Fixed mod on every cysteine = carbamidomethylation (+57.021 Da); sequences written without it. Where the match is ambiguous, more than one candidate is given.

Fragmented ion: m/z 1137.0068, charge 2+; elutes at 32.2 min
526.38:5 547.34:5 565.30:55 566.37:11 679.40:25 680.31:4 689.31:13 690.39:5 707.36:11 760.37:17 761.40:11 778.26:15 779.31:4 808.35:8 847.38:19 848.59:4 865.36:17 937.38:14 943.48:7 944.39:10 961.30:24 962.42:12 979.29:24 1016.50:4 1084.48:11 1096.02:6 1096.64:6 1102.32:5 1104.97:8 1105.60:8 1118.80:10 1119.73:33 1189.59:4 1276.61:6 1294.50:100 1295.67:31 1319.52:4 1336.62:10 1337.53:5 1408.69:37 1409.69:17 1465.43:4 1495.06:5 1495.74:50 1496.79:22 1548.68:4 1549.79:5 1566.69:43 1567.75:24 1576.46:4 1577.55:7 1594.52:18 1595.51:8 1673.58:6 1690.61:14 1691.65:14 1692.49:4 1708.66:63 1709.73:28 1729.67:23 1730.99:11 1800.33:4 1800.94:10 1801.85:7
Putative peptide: GGQTEAYASNPLM[Oxidation]EENPGYTK
Confidence: very high
Modifications: oxidation on M13
Formula: C96H145N25O37S
Matched intensity: 83%
Cleavages seen: 11 of 20
Stretches of unproven order: G1-E5, P11-L12, P17-K21
Peaks accounted for: 526.38 -> b6-H2O; 547.34 -> y5-H2O; 565.30 -> y5; 566.37 -> y5 isotope; 679.40 -> y6; 680.31 -> y6 isotope; 689.31 -> b7-H2O; 707.36 -> b7; 760.37 -> b8-H2O; 778.26 -> b8; 779.31 -> b8 isotope; 808.35 -> y7; 847.38 -> b9-H2O; 865.36 -> b9; 937.38 -> y8; 961.30 -> b10-H2O; 979.29 -> b10; 1084.48 -> y9; 1189.59 -> b12; 1276.61 -> y11-H2O; 1294.50 -> y11; 1295.67 -> y11 isotope; 1319.52 -> b13-NH3; 1336.62 -> b13; 1337.53 -> b13 isotope; 1408.69 -> y12; 1409.69 -> y12 isotope; 1465.43 -> b14; 1495.74 -> y13; 1496.79 -> y13 isotope; 1548.68 -> y14-H2O; 1549.79 -> y14-NH3; 1566.69 -> y14; 1567.75 -> y14 isotope; 1576.46 -> b15-H2O; 1577.55 -> b15-NH3; 1594.52 -> b15; 1595.51 -> b15 isotope; 1690.61 -> b16-H2O; 1708.66 -> b16; 1709.73 -> b16 isotope; 1729.67 -> y15; 1800.94 -> y16; 1801.85 -> y16 isotope

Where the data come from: The sample is from Verticillium longisporum. Sample details: strain: Vl43; material: culture supernatant (exoproteome); medium: simulated xylem medium; time: 4 days in test medium after 4 days pre-culture. The proteins were cleaved with trypsin. Run on LTQ Orbitrap Velos, fragmented with CID. Low-resolution MS/MS; allow 0.5 m/z on fragment masses.